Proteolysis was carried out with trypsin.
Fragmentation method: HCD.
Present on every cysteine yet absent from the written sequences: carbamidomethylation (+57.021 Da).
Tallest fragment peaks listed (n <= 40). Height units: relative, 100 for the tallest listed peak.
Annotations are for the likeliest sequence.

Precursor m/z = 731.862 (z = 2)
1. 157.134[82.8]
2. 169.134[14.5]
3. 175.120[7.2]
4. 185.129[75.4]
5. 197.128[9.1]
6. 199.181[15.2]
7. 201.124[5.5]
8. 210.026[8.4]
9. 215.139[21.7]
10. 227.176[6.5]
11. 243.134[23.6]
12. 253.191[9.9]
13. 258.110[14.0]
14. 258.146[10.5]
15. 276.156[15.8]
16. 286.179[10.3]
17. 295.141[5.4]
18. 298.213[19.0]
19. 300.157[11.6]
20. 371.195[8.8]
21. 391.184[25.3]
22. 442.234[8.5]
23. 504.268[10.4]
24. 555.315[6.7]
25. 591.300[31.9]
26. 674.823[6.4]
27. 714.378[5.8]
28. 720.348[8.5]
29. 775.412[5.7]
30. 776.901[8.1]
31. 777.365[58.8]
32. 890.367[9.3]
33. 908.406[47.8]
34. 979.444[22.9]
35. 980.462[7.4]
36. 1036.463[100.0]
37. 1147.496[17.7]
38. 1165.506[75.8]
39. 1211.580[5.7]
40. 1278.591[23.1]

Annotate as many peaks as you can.
y2 +EK	276.156
y3 +D	391.184
y4 +I	504.268
y5 +S	591.300
y6 +E	720.348
y7 +G	777.365
y8 +M	908.406
y9 +A	979.444
y10 +G	1036.463
y11 +E	1165.506
y12 +I	1278.591
b2 +AL	185.129
b3 +I	298.213
b6 +EGA	555.315
y2-H2O	258.146
y11-H2O	1147.496
a2	157.134
internal LI-CO	199.181
internal SI	201.124
internal IE-CO	215.139
internal LI	227.176
internal IE	243.134
internal EGA	258.110
internal IEG	300.157
internal IEGA	371.195

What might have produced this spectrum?
1) ALIEGAMGESIDEK | 0.99

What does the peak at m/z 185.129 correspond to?
That's b2 at m/z 185.129, in other words the first 2 residues (AL), charge 1+.

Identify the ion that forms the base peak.
Peak at m/z 1036.463, assigned y10: the last 10 residues (GAMGESIDEK), charge 1+.

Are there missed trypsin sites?
No missed sites.

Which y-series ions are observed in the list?
y2, y3, y4, y5, y6, y7, y8, y9, y10, y11 and y12.